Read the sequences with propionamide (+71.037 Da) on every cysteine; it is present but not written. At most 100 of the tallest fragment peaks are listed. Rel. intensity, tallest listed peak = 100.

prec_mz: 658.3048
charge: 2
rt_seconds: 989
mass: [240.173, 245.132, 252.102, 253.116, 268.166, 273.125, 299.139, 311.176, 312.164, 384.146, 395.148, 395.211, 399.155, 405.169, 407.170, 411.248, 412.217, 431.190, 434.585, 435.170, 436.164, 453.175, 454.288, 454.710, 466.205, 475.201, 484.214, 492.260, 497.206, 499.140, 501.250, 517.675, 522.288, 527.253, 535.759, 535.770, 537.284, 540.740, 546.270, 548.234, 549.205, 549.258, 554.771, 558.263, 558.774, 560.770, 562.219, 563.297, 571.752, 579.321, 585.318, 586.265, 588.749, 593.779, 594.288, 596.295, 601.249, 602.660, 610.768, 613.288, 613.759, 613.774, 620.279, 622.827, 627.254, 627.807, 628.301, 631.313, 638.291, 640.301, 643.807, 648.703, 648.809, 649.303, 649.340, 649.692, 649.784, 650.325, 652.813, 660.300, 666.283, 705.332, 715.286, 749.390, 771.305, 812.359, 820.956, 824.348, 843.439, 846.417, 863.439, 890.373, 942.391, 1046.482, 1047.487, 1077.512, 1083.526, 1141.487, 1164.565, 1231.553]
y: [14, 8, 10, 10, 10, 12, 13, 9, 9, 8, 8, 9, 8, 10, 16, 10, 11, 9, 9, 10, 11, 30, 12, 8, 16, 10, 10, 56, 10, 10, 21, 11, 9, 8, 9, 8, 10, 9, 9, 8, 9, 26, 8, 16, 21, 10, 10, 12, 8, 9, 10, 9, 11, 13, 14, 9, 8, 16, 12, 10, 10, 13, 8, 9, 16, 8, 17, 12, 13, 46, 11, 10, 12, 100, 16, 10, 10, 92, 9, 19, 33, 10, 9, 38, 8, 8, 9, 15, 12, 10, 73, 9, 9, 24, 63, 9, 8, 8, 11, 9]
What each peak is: 395.211 = y3 +YGR, 492.260 = y4 +P, 563.297 = y5 +A, 650.325 = y6 +S, 749.390 = y7 +V, 863.439 = y8 +N, 558.263 = y10 2+ +N(deam)H, 593.779 = y11 2+ +A, 453.175 = b4, 666.283 = b6 +NV, 824.348 = b8 +SA, 1141.487 = b11 +PYG, 546.270 = y5-NH3, 846.417 = y8-NH3, 549.258 = y10-H2O 2+, 435.170 = b4-H2O, 549.205 = b5-H2O, 638.291 = a6, 649.303 = p-H2O 2+, 649.784 = p-NH3 2+, 466.205 = int(N(deam)HNV)
Matches:
#1 EAN(deam)HNVSAPYGR (85%)
Modified residues: deamidation on N3 | Precursor error: -0.2 ppm | Matched intensity: 39% | Bonds covered: 9 of 11 | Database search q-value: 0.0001

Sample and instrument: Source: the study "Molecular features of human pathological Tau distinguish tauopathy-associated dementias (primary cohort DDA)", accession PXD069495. Organism of origin: Homo sapiens. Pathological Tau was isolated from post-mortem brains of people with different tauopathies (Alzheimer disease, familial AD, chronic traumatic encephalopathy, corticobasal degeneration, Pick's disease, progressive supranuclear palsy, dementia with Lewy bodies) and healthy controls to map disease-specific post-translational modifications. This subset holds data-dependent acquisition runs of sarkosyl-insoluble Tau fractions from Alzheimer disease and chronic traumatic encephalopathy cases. Sample conditions: material: cerebral cortex; clinical group: chronic traumatic encephalopathy; extract: sarkosyl-insoluble fraction. Proteins were proteolysed with trypsin. What were the spectra measured on? timsTOF Pro.